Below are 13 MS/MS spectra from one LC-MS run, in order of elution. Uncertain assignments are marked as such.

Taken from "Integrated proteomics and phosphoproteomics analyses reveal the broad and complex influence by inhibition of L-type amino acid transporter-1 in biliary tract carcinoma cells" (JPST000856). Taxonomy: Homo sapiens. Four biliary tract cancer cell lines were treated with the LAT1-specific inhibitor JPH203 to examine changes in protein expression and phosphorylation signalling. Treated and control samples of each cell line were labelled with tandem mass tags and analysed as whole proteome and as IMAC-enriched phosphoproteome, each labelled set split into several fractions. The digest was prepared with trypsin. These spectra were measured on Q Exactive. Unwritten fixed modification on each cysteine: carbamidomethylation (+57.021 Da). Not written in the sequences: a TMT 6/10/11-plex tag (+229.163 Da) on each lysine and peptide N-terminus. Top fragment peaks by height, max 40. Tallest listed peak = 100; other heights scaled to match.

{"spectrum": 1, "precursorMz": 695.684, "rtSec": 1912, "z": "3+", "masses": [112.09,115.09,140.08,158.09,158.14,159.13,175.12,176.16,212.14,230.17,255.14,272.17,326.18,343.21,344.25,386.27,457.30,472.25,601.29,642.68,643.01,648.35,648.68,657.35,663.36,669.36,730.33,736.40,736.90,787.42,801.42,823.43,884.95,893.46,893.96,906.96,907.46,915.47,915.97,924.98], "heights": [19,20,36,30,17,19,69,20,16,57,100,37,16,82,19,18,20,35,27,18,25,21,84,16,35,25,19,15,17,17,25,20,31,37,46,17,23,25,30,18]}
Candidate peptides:
- RKTS[Phospho]QSEEEEAPR	0.75
- RKT[Phospho]SQSEEEEAPR	0.20
Ions assigned, taking the likeliest candidate: immonium R-NH3 112.09; y1-NH3 158.09; y1 175.12; cleaved tag 230.17; y2-NH3 255.14; y2 272.17; y3-NH3 326.18; y3 343.21; b1 386.27; b4-H3PO4^2 457.30; y4 472.25; y5 601.29; y6 730.33

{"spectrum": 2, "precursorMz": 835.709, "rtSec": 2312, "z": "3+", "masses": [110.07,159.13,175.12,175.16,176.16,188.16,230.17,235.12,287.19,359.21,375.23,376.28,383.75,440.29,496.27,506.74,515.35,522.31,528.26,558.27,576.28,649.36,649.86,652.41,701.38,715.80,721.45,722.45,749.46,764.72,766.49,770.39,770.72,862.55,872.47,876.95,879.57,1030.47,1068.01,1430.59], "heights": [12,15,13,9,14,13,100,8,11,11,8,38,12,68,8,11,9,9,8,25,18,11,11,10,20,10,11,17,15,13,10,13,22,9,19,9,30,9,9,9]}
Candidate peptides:
- GSSDGRGS[Phospho]DS[Phospho]ESDLPHRK	0.40
- GSSDGRGS[Phospho]DSES[Phospho]DLPHRK	0.20
- GSSDGRGSDS[Phospho]ES[Phospho]DLPHRK	0.10
- GSS[Phospho]DGRGS[Phospho]DSESDLPHRK	0.05
Ions assigned, taking the likeliest candidate: immonium H 110.07; cleaved tag 230.17; internal-PH 235.12; b1 287.19; y4-NH3^2 375.23; y1 376.28; y4^2 383.75; y5^2 440.29; y2-NH3 515.35; b4-H2O 558.27; b4 576.28; y3-NH3 652.41; y4-NH3 749.46; y4 766.49; y5-NH3 862.55; y5 879.57; b9-H3PO4 1030.47

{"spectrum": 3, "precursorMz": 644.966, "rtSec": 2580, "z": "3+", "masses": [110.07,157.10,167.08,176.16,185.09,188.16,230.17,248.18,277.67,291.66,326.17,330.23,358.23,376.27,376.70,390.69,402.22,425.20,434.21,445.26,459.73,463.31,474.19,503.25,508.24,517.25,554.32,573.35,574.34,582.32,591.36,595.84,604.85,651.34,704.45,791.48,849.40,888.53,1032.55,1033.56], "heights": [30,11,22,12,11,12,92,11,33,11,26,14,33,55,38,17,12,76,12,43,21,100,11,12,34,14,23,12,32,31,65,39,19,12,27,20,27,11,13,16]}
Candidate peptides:
- QSHS[Phospho]ES[Phospho]PSLQSK	0.99
Mods: phosphorylation on S4 and phosphorylation on S6
Explained intensity: 64%
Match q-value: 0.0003
Ions assigned: immonium H 110.07; internal-PS-CO 157.10; internal-PS-H2O 167.08; internal-PS 185.09; cleaved tag 230.17; b3^2 291.66; b4-H3PO4^2 326.17; a1 330.23; b1 358.23; y1 376.27; b5-H3PO4^2 390.69; b2 445.26; y2 463.31; b6-H3PO4^2 474.19; a3 554.32; y3-H2O 573.35; y3-NH3 574.34; b3 582.32; y3 591.36; b4-H3PO4 651.34; y4 704.45; y5 791.48; y6 888.53

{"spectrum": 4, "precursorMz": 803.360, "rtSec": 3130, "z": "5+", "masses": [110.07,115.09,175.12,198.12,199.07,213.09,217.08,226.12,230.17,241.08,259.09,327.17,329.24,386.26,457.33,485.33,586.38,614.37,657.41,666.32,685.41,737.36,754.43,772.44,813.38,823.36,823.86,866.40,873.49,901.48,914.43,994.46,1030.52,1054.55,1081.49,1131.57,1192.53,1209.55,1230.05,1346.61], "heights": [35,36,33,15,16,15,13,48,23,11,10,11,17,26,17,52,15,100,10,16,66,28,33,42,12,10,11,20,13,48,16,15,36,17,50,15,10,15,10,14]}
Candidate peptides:
- VGVEASEETPQTSSSSARPGT[Phospho]PSDHQSQEASQFER	0.20
- VGVEASEETPQTS[Phospho]SSSARPGTPSDHQSQEASQFER	0.15
- VGVEASEETPQTSS[Phospho]SSARPGTPSDHQSQEASQFER	0.15
- VGVEASEETPQTSSSS[Phospho]ARPGTPSDHQSQEASQFER	0.15
Ions assigned, taking the likeliest candidate: immonium H 110.07; y1 175.12; internal-SE-H2O 199.07; internal-SE 217.08; y3^2 226.12; cleaved tag 230.17; internal-EE-H2O 241.08; internal-EE 259.09; internal-TPQ 327.17; b1 329.24; b2 386.26; a3 457.33; b3 485.33; a4 586.38; b4 614.37; a5 657.41; y5 666.32; b5 685.41; y6 737.36; b6-H2O 754.43; b6 772.44; y14^2 823.36; y14^2 isotope 823.86; y7 866.40; a7 873.49; b7 901.48; y8 994.46; b8 1030.52; y9 1081.49; b9 1131.57; y10-NH3 1192.53; y10 1209.55; y11 1346.61

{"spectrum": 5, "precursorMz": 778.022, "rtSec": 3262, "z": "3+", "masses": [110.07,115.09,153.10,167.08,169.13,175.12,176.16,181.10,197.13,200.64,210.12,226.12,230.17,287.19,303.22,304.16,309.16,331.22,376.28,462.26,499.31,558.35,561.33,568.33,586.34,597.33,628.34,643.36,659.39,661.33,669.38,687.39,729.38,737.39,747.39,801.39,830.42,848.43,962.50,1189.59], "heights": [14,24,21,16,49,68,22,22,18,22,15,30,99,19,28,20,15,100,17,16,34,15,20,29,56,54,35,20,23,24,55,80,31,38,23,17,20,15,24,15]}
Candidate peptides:
- TPASTPVSGT[Phospho]PQAS[Phospho]PM[Oxidation]IER	0.60
- TPASTPVS[Phospho]GTPQAS[Phospho]PM[Oxidation]IER	0.30
Ions assigned, taking the likeliest candidate: internal-PV-CO 169.13; y1 175.12; internal-PV 197.13; internal-PQ 226.12; cleaved tag 230.17; a1 303.22; y2 304.16; b1 331.22; b3 499.31; a4 558.35; b4-H2O 568.33; b4 586.34; y5-CH4SO 597.33; a5 659.39; y5 661.33; b5-H2O 669.38; b5 687.39; y7-H3PO4 801.39

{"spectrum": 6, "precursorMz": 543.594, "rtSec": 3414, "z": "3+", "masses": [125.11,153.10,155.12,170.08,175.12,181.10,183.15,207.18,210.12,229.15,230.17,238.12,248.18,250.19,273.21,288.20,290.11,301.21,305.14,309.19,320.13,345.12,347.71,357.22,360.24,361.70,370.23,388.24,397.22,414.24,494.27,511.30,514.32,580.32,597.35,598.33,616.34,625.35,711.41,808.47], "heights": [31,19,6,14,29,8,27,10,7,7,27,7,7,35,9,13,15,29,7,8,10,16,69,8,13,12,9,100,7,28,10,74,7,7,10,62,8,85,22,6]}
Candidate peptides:
- ASPGT[Phospho]PLSPGS[Phospho]LR	0.98
Mods: phosphorylation on T5 and phosphorylation on S11
Explained intensity: 59%
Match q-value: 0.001
Ions assigned: y1 175.12; cleaved tag 230.17; a1 273.21; y2 288.20; b1 301.21; y5^2 305.14; y3-H3PO4 357.22; a2 360.24; b2-H2O 370.23; b2 388.24; y4-H3PO4 414.24; y5-H3PO4 511.30; y6-H3PO4 598.33; b5-H3PO4 625.35; y7-H3PO4 711.41; y8-H3PO4 808.47

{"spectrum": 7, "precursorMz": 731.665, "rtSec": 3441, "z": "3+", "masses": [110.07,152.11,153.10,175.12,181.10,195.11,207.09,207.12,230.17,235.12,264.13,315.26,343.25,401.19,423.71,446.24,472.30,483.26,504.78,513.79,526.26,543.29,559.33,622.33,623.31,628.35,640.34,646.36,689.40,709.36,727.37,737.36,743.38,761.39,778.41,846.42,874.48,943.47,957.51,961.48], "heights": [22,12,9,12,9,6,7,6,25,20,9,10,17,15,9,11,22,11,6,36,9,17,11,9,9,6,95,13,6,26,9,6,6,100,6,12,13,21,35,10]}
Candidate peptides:
- LESSDLT[Phospho]PPHS[Phospho]PPPSSR	0.99
Mods: phosphorylation on T7 and phosphorylation on S11
Explained intensity: 78%
Ions assigned: immonium H 110.07; y1 175.12; internal-PP 195.11; internal-PH-CO 207.12; cleaved tag 230.17; internal-PH 235.12; a1 315.26; b1 343.25; y8-H3PO4^2 423.71; y4 446.24; b2 472.30; y5-NH3 526.26; y5 543.29; b3 559.33; y6-H2O 622.33; y6-NH3 623.31; b4-H2O 628.35; y6 640.34; b4 646.36; y7-H3PO4 709.36; b5-H2O 743.38; b5 761.39; y8-H3PO4 846.42; b6 874.48; y9-H3PO4 943.47; b7-H3PO4 957.51

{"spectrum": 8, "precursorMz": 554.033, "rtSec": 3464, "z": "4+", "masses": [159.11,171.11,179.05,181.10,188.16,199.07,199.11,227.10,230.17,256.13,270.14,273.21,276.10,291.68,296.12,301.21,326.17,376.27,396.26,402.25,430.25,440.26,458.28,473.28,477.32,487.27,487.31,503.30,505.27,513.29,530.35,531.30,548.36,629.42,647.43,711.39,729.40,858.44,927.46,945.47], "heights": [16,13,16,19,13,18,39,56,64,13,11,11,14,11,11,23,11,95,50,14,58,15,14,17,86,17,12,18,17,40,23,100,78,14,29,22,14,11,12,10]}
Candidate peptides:
- AETPTESVS[Phospho]EPEVATK	0.80
- AETPTES[Phospho]VSEPEVATK	0.10
Ions assigned, taking the likeliest candidate: internal-VA 171.11; internal-TP-H2O 181.10; internal-TP 199.11; internal-EP 227.10; cleaved tag 230.17; a1 273.21; b1 301.21; internal-PEV 326.17; y1 376.27; a2 402.25; b2 430.25; y2 477.32; a3 503.30; b3-H2O 513.29; y3-H2O 530.35; b3 531.30; y3 548.36; y4-H2O 629.42; y4 647.43; b5-H2O 711.39; b5 729.40; b6 858.44; b7-H2O 927.46; b7 945.47

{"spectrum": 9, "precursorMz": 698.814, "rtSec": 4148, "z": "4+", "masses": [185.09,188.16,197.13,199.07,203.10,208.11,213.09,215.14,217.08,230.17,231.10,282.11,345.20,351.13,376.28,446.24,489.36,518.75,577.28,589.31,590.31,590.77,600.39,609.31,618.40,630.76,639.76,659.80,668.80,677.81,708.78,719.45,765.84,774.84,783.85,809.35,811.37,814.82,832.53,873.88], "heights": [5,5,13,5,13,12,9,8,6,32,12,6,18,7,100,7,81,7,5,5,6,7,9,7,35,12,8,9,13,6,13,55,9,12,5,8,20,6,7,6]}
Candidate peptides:
- DTYSDRS[Phospho]GSSSPDS[Phospho]EITELK	0.65
- DTYSDRSGS[Phospho]SSPDS[Phospho]EITELK	0.10
- DTYSDRS[Phospho]GSSS[Phospho]PDSEITELK	0.10
Ions assigned, taking the likeliest candidate: internal-SP 185.09; internal-IT-H2O 197.13; internal-TE-CO 203.10; internal-PD 213.09; internal-IT 215.14; cleaved tag 230.17; internal-TE 231.10; b1 345.20; y1 376.28; b2 446.24; y2 489.36; b7-H3PO4^2 518.75; b9-H3PO4^2 590.77; y3-H2O 600.39; b3 609.31; y3 618.40; b9-H2O^2 630.76; b9^2 639.76; b11-H3PO4^2 677.81; y4 719.45; b13-H3PO4^2 783.85; b5 811.37; y5 832.53

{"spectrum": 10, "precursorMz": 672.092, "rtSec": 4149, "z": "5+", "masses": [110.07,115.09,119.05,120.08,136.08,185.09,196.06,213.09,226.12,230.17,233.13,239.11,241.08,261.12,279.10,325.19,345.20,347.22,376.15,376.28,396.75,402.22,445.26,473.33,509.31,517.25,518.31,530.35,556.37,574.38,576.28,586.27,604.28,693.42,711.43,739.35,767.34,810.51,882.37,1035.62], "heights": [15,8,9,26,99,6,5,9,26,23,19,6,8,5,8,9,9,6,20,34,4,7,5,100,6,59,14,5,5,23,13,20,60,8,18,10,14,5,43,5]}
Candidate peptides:
- DGDSYDPYDFS[Phospho]DTEEEM[Oxidation]PQVHTPK	0.55
- DGDSYDPYDFSDT[Phospho]EEEM[Oxidation]PQVHTPK	0.30
- DGDSYDPY[Phospho]DFSDTEEEM[Oxidation]PQVHTPK	0.15
Ions assigned, taking the likeliest candidate: immonium H 110.07; immonium F 120.08; immonium Y 136.08; internal-DP-CO 185.09; internal-DP 213.09; internal-PQ 226.12; cleaved tag 230.17; internal-PY-CO 233.13; internal-HT 239.11; internal-PY 261.12; internal-YD 279.10; internal-PQV 325.19; b1 345.20; y4-H2O^2 347.22; internal-YDP 376.15; y1 376.28; y5-H2O^2 396.75; b2 402.22; y2 473.33; y7-H2O^2 509.31; b3 517.25; y7^2 518.31; y3-H2O 556.37; y3 574.38; a4 576.28; b4-H2O 586.27; b4 604.28; y4-H2O 693.42; y4 711.43; a5 739.35; b5 767.34; y5 810.51; b6 882.37; y7 1035.62

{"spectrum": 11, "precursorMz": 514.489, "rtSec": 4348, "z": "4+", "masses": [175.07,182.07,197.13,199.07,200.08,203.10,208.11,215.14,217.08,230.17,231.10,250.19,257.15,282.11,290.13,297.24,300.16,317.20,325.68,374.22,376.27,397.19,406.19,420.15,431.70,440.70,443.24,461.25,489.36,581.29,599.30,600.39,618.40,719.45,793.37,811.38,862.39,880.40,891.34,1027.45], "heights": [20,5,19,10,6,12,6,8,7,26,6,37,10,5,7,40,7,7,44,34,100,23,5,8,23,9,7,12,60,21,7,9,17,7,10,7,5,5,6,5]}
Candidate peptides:
- SGSS[Phospho]S[Phospho]PDSEITELK	0.65
- SGSSS[Phospho]PDS[Phospho]EITELK	0.25
Ions assigned, taking the likeliest candidate: cleaved tag 230.17; b1 317.20; b2 374.22; y1 376.27; b3-H2O 443.24; b3 461.25; y2 489.36; y3-H2O 600.39; y3 618.40; y4 719.45

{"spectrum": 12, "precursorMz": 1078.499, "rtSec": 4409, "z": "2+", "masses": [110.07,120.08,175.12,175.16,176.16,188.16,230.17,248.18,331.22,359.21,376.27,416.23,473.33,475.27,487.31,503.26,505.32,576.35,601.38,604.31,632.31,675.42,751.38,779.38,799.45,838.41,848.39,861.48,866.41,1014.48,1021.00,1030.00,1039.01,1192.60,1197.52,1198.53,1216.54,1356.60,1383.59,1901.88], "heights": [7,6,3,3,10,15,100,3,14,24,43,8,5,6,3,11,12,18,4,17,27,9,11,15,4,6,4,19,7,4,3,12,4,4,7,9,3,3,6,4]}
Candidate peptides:
- EGSEFSFS[Phospho]DGEVAEK	0.98
Mods: phosphorylation on S8
Explained intensity: 82%
Ions assigned: immonium F 120.08; cleaved tag 230.17; a1 331.22; b1 359.21; y1 376.27; b2 416.23; a3 475.27; y2-H2O 487.31; b3 503.26; y2 505.32; y3 576.35; a4 604.31; b4 632.31; y4 675.42; a5 751.38; b5 779.38; a6 838.41; b6-H2O 848.39; y6 861.48; b6 866.41; y9-H3PO4 1192.60; b9-H3PO4 1197.52; b9-H3PO4 isotope 1198.53; b11-H3PO4 1383.59

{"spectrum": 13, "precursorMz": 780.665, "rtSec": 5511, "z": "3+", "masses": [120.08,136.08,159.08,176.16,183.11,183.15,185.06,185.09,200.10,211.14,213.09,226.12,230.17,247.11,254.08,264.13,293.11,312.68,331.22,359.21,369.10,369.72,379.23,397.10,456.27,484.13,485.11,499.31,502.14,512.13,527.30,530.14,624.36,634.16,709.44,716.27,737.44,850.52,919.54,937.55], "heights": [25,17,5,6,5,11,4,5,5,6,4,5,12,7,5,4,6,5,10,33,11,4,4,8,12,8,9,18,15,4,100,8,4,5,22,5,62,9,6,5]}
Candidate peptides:
- EPAPLLSAQYETLS[Phospho]DS[Phospho]DD	0.20
- EPAPLLSAQYET[Phospho]LSDS[Phospho]DD	0.15
- EPAPLLSAQYET[Phospho]LS[Phospho]DSDD	0.15
- EPAPLLSAQY[Phospho]ETLSDS[Phospho]DD	0.10
Ions assigned, taking the likeliest candidate: immonium Y 136.08; internal-SA 159.08; internal-PL-CO 183.15; internal-AQ 200.10; internal-PL 211.14; cleaved tag 230.17; internal-YE 293.11; a1 331.22; b1 359.21; internal-PAPL 379.23; b2 456.27; a3 499.31; b3 527.30; b4 624.36; a5 709.44; b5 737.44; b6 850.52; b7-H2O 919.54; b7 937.55